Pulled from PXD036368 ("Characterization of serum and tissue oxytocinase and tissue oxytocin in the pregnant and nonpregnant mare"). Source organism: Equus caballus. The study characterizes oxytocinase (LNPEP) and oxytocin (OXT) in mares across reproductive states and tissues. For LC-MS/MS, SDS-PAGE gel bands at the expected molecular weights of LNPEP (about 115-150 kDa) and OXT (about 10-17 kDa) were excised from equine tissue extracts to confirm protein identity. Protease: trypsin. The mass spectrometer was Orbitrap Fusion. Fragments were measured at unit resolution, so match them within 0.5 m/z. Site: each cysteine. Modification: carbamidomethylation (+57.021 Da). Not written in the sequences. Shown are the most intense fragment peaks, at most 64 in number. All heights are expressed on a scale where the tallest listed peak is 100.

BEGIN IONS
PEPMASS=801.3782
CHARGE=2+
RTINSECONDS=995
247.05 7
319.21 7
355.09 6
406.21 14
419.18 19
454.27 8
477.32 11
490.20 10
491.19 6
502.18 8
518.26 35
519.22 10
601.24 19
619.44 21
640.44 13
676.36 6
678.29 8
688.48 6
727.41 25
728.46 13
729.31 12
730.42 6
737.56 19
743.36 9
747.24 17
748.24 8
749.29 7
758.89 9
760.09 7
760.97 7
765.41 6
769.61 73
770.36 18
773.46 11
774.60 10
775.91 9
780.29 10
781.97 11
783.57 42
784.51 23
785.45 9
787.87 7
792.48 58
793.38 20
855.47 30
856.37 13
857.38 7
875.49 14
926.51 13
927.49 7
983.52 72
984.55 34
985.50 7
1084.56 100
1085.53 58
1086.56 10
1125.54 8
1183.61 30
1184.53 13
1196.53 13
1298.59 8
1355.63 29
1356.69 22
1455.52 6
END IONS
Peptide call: M[+15.9949]VGDVTGAQSYASTAK
Confidence: very strong
Competing matches: nothing close
Calculated monoisotopic mass: 1600.7403 Da | Precursor mass error: +1.0 ppm | Backbone bonds with an ion: 12 of 15 | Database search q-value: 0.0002 | Measured neutral mass: 1600.742 Da
Fragment assignments:
* 319.21 = y3 +TAK
* 406.21 = y4 +S
* 477.32 = y5 +A
* 640.44 = y6 +Y
* 727.41 = y7 +S
* 855.47 = y8 +Q
* 926.51 = y9 +A
* 983.52 = y10 +G
* 1084.56 = y11 +T
* 1183.61 = y12 +V
* 1298.59 = y13 +D
* 1355.63 = y14 +G
* 678.29 = y14²⁺
* 247.05 = b2 +M[+15.9949]V
* 419.18 = b4 +GD
* 518.26 = b5 +V
* 619.44 = b6 +T
* 676.36 = b7 +G
* 747.24 = b8 +A
* 875.49 = b9 +Q
* 1125.54 = b11 +SY
* 1196.53 = b12 +A
* 601.24 = b6-H2O
* 490.20 = a5
* 792.48 = prec-H2O²⁺
* 519.22 = b5 13C
* 728.46 = y7 13C
* 748.24 = b8 13C
* 856.37 = y8 13C
* 927.49 = y9 13C
* 984.55 = y10 13C
* 1085.53 = y11 13C
* 1184.53 = y12 13C
* 1356.69 = y14 13C